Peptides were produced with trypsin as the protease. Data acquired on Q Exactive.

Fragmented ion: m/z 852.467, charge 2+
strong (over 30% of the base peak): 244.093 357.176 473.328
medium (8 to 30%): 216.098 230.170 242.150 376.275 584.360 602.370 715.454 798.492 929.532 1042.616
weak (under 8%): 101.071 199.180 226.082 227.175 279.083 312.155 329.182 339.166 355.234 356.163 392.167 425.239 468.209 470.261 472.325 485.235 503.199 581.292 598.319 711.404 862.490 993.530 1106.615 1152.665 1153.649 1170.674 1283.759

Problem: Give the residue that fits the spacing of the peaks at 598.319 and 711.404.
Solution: The gap amounts to 113.085; the matching residue is leucine or isoleucine (L/I) at residue mass 113.084.

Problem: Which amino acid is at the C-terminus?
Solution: Lysine, i.e. K.

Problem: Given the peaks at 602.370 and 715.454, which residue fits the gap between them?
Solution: The step is 113.084; leucine or isoleucine (L/I) has residue mass 113.084 and matches it.

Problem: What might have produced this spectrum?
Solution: NEILQLMM[+15.9949]LEPK[+229.1629] (95%)

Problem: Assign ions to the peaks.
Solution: 473.328: y2; 244.093: b2; 357.176: b3; 929.532: y6-CH4SO; 602.370: y3; 798.492: y5-CH4SO; 715.454: y4; 584.360: y3-H2O; 376.275: y1; 216.098: a2; 242.150: internal LQ; 230.170: tag ion; 1042.616: y7-CH4SO; 993.530: y6; 355.234: internal ILQ; 470.261: b4; 862.490: y5; 226.082: b2-H2O; 339.166: b3-H2O; 1170.674: y8-CH4SO; 1106.615: y7; 392.167: internal LMM[+15.9949]; 711.404: b6; 598.319: b5; 329.182: a3; 227.175: internal IL; 279.083: internal MM[+15.9949]; 101.071: imm. Q; 1283.759: y9-CH4SO; 581.292: b5-NH3; 199.180: internal IL-CO

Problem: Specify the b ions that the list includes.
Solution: b2, b3, b4, b5 and b6.

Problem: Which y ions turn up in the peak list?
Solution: y1, y2, y3, y4, y5, y6 and y7.

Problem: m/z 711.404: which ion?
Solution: The peak at m/z 711.404 is the ion b6, which here means the first 6 residues (NEILQL), charge 1+.